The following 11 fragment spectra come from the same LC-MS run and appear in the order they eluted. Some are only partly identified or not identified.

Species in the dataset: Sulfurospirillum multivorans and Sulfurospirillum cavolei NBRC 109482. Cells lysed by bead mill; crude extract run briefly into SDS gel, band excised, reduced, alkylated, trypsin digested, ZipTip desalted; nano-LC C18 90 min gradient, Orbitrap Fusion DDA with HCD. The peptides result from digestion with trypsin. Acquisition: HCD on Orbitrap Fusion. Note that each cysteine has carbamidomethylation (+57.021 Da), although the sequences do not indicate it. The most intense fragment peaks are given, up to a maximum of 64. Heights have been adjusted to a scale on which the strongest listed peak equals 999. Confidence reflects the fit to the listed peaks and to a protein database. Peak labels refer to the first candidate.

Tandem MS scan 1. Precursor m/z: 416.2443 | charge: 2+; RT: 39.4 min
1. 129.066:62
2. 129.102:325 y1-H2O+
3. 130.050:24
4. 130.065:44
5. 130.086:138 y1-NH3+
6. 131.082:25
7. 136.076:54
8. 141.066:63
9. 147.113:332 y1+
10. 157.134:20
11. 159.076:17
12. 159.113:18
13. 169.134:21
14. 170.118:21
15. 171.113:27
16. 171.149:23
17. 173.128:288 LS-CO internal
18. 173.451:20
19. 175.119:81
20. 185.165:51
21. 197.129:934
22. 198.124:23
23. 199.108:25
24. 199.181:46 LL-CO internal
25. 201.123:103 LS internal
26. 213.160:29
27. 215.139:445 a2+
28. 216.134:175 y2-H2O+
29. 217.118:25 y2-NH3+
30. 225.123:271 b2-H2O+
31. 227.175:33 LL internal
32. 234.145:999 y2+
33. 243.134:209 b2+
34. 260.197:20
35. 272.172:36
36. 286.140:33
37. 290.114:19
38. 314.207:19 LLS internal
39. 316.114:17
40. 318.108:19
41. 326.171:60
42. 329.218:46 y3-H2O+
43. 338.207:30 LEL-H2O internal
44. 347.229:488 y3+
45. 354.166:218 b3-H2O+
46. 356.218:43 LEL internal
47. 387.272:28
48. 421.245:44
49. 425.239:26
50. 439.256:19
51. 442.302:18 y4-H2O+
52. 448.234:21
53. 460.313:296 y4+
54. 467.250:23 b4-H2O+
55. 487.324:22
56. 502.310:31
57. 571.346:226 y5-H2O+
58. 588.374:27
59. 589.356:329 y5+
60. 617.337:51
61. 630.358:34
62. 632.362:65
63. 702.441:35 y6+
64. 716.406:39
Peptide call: ELELLSK (confident, 99%)
Elemental formula: C37H66N8O13
Monoisotopic mass: 830.4749 Da
Backbone bonds with an ion: 6 of 6
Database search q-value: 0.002
From protein: Coproporphyrinogen-III oxidase (hemN, A0AA86AJH3)
Protein positions: 87-93
Order not shown by the fragments: none

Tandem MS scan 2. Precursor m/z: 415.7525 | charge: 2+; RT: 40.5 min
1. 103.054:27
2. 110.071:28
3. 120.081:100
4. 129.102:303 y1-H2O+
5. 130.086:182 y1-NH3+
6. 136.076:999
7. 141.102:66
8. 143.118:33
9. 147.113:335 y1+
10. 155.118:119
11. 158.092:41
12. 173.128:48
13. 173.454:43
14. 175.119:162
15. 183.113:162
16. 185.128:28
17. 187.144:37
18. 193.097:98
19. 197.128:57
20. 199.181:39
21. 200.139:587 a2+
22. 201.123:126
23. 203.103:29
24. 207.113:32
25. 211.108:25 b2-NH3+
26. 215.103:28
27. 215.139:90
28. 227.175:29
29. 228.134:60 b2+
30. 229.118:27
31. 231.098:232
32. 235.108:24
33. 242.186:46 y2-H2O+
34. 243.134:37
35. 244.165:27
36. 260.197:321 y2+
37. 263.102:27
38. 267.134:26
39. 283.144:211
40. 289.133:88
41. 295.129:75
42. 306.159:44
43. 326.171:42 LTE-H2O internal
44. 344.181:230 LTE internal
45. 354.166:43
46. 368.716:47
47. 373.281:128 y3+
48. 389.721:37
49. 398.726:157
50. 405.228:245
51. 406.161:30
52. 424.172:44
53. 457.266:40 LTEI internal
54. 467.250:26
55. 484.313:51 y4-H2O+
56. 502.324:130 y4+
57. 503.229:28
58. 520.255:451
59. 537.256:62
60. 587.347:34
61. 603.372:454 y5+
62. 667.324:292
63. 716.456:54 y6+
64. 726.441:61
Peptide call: NLTEILK (confident, 98%)
Elemental formula: C37H67N9O12
Monoisotopic mass: 829.4909 Da
Backbone bonds with an ion: 6 of 6
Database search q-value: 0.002
From protein: Diguanylate cyclase (SMUL_2369, A0AA86E073)
Protein positions: 424-430
Order not shown by the fragments: none

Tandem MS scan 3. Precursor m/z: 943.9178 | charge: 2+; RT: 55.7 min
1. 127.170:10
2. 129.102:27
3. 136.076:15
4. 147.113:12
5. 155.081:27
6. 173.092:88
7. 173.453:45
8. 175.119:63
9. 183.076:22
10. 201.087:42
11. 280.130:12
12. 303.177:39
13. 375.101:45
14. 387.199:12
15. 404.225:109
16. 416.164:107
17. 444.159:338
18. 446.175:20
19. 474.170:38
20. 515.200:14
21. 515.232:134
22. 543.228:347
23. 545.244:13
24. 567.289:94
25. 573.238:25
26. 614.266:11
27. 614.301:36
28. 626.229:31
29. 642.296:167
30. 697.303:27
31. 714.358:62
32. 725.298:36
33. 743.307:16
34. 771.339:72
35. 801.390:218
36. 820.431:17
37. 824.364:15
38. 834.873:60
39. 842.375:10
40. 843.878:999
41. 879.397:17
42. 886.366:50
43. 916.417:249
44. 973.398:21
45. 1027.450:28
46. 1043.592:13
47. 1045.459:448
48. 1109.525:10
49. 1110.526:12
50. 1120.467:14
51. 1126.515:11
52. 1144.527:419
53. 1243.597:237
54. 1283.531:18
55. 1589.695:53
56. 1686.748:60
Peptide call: unidentified

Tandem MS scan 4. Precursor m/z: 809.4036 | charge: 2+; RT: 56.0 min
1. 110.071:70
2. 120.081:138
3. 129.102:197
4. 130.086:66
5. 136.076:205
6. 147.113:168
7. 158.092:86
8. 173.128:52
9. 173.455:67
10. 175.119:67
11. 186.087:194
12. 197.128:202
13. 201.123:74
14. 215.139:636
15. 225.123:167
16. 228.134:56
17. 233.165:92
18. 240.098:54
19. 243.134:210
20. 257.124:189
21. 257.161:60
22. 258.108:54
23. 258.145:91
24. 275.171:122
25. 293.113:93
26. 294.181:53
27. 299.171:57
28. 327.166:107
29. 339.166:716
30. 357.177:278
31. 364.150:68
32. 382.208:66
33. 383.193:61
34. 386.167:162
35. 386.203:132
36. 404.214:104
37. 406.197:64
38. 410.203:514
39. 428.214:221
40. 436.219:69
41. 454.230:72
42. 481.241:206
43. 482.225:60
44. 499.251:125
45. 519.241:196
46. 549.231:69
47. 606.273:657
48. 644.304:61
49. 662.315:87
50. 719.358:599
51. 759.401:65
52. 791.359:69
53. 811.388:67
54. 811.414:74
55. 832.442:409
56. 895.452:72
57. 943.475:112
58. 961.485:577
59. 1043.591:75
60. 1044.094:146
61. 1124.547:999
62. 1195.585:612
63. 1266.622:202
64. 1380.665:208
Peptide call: unidentified

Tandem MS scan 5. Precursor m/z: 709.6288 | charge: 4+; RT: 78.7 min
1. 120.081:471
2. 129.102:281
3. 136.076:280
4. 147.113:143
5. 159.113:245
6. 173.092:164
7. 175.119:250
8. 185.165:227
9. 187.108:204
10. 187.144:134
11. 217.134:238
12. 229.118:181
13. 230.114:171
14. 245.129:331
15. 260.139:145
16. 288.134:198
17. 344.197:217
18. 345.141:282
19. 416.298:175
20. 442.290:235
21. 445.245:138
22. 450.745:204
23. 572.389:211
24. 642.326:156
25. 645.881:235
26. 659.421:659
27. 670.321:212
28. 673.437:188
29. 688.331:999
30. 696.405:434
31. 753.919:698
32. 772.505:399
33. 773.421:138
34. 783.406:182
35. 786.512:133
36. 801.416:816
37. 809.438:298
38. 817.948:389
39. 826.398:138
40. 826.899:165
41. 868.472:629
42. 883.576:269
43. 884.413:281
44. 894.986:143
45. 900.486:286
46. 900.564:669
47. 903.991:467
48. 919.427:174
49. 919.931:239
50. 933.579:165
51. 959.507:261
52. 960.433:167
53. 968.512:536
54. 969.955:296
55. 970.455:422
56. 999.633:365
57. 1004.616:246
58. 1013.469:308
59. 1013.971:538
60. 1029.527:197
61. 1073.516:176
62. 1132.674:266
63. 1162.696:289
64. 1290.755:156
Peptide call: unidentified

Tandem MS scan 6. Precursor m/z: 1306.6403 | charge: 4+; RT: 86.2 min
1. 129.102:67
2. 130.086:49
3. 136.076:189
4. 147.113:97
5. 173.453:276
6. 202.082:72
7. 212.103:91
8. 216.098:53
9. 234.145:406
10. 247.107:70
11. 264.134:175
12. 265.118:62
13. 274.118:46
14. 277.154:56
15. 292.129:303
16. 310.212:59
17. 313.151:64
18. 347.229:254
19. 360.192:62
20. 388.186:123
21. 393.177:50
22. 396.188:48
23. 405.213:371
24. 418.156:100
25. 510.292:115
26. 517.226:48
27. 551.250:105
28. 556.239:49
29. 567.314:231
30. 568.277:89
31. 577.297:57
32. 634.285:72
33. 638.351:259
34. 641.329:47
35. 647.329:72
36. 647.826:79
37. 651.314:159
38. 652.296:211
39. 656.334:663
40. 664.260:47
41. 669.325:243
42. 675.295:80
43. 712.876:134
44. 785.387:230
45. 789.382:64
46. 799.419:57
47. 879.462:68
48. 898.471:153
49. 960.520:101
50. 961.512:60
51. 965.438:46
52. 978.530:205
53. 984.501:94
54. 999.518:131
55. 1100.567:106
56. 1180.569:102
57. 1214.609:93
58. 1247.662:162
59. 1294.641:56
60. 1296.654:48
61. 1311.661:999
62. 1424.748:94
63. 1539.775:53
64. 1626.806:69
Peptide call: no reliable match

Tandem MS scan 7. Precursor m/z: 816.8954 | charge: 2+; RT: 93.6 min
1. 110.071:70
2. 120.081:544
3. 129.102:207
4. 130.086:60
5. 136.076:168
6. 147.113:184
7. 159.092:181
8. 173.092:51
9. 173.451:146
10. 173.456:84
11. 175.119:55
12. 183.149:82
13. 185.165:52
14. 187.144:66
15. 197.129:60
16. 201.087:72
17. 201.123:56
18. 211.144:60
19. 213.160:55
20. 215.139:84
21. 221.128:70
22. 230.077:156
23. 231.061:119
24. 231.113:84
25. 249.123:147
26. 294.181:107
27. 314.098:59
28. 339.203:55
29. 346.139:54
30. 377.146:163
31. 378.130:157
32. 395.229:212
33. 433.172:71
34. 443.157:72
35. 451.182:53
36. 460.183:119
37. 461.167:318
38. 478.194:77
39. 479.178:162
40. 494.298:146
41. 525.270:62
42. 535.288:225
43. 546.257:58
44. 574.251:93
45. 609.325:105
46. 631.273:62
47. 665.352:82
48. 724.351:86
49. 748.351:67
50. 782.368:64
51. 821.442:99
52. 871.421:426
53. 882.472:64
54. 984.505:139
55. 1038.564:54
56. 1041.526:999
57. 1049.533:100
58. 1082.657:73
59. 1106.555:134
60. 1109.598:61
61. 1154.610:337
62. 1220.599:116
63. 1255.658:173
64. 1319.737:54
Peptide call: not identified

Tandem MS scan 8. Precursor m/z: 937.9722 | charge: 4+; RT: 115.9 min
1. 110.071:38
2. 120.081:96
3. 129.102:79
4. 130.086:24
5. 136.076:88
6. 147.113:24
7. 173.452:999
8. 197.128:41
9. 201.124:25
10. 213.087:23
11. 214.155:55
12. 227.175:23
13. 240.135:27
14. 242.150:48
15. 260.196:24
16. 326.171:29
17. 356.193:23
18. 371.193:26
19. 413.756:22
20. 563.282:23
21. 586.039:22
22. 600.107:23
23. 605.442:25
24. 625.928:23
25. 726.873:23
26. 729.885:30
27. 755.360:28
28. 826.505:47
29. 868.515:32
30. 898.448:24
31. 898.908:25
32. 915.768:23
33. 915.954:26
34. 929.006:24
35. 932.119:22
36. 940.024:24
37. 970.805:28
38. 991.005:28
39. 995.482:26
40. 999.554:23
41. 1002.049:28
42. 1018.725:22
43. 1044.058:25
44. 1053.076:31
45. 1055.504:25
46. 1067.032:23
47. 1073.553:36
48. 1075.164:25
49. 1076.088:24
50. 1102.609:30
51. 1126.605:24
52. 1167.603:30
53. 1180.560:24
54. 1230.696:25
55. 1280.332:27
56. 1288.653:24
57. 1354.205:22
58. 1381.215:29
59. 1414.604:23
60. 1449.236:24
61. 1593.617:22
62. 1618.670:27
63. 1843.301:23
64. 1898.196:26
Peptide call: unidentified

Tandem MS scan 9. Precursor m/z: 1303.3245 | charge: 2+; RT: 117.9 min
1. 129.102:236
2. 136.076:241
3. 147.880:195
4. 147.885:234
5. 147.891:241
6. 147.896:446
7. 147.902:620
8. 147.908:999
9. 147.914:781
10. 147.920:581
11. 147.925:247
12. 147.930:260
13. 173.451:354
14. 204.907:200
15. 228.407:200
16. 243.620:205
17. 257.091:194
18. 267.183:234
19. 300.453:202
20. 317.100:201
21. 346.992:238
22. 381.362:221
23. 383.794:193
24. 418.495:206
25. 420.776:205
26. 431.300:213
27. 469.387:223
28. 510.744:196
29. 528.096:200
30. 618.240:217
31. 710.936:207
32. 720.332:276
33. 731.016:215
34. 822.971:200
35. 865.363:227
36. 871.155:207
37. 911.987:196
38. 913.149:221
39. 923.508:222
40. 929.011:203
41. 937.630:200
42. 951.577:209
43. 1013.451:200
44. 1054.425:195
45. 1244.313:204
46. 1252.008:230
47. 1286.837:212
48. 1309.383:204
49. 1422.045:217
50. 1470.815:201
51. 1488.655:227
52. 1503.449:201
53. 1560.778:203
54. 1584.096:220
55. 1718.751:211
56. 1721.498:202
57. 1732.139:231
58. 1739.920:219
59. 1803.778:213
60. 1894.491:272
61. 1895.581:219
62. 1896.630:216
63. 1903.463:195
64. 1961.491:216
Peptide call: unknown

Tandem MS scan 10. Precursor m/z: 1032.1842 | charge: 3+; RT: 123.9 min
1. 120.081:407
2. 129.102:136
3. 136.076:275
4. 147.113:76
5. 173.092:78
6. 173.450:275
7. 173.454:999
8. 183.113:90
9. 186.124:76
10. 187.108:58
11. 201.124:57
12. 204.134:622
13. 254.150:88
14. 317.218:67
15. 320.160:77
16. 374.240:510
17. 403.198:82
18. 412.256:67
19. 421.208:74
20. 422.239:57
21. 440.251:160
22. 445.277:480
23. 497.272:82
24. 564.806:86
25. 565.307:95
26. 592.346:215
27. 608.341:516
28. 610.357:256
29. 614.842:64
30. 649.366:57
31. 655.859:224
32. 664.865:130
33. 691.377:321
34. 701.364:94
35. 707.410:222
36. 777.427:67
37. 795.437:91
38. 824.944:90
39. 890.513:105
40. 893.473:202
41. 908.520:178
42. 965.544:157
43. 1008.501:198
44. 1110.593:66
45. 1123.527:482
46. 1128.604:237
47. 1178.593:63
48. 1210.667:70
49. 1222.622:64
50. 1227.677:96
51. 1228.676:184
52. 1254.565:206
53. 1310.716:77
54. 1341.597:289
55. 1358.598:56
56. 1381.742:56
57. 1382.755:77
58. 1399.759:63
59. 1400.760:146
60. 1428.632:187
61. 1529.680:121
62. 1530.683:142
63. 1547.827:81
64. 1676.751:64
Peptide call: not identified

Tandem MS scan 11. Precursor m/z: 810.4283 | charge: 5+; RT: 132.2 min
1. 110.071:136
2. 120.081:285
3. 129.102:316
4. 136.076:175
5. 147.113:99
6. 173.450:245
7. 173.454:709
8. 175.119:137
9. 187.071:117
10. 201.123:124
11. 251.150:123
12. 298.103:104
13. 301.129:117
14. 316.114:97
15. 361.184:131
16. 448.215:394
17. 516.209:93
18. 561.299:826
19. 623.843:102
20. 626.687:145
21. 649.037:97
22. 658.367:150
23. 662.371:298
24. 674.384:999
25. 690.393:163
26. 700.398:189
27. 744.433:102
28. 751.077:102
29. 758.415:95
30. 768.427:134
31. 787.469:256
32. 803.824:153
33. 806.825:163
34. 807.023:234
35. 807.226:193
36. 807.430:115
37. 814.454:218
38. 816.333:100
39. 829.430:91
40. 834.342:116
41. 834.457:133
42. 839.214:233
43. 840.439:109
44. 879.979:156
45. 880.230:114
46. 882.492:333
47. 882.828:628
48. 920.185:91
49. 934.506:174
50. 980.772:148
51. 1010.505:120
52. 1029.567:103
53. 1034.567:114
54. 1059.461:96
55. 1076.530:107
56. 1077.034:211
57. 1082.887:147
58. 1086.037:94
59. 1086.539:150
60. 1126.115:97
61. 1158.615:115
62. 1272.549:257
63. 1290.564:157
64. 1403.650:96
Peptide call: not identified